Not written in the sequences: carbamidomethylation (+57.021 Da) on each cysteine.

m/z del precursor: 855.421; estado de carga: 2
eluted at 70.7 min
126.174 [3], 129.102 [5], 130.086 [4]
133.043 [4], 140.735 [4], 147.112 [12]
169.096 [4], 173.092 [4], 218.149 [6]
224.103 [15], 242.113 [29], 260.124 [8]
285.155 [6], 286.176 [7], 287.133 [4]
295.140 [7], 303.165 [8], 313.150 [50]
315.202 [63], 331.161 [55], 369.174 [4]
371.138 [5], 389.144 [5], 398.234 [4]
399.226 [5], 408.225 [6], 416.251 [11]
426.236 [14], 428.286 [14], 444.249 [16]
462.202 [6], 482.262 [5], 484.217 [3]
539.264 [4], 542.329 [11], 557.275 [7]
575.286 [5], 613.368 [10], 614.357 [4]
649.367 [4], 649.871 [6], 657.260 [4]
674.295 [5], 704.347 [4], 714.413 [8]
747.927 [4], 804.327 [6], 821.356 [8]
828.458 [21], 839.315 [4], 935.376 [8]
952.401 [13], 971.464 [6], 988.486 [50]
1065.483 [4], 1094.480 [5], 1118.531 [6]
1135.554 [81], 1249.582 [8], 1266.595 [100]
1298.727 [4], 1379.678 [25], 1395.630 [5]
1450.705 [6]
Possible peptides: {"GTTAIMFCNTANLPAK": "confident, 99%"}
PTMs: only the fixed ones; Formula: C73H120N20O23S2; Calculated mass: 1708.8277 Da; Explained intensity: 80%; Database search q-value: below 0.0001; Measured neutral mass: 1708.827 Da
Peak identities:
126.174 [3] unknown, 129.102 [5] y1-H2O+, 130.086 [4] y1-NH3+
133.043 [4] imm. C(cam), 140.735 [4] unknown, 147.112 [12] y1+
169.096 [4] int. PA, 173.092 [4] int. TA, 218.149 [6] y2+
224.103 [15] unknown, 242.113 [29] b3-H2O+, 260.124 [8] b3+
285.155 [6] unknown, 286.176 [7] int. TAI, 287.133 [4] int. NTA
295.140 [7] unknown, 303.165 [8] a4+, 313.150 [50] b4-H2O+
315.202 [63] y3+, 331.161 [55] b4+, 369.174 [4] unknown
371.138 [5] unknown, 389.144 [5] unknown, 398.234 [4] unknown
399.226 [5] unknown, 408.225 [6] unknown, 416.251 [11] a5+
426.236 [14] b5-H2O+, 428.286 [14] y4+, 444.249 [16] b5+
462.202 [6] unknown, 482.262 [5] unknown, 484.217 [3] unknown
539.264 [4] unknown, 542.329 [11] y5+, 557.275 [7] b6-H2O+
575.286 [5] b6+, 613.368 [10] y6+, 614.357 [4] unknown
649.367 [4] unknown, 649.871 [6] unknown, 657.260 [4] unknown
674.295 [5] unknown, 704.347 [4] b7-H2O+, 714.413 [8] y7+
747.927 [4] unknown, 804.327 [6] unknown, 821.356 [8] unknown
828.458 [21] y8+, 839.315 [4] unknown, 935.376 [8] unknown
952.401 [13] unknown, 971.464 [6] y9-NH3+, 988.486 [50] y9+
1065.483 [4] unknown, 1094.480 [5] unknown, 1118.531 [6] y10-NH3+
1135.554 [81] y10+, 1249.582 [8] unknown, 1266.595 [100] y11+
1298.727 [4] unknown, 1379.678 [25] y12+, 1395.630 [5] b13+
1450.705 [6] y13+

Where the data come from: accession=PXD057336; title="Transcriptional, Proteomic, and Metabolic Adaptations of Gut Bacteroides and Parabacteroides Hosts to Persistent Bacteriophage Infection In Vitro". The protease here was trypsin. The peptide ions were fragmented by HCD; the mass spectrometer was Orbitrap Exploris 480.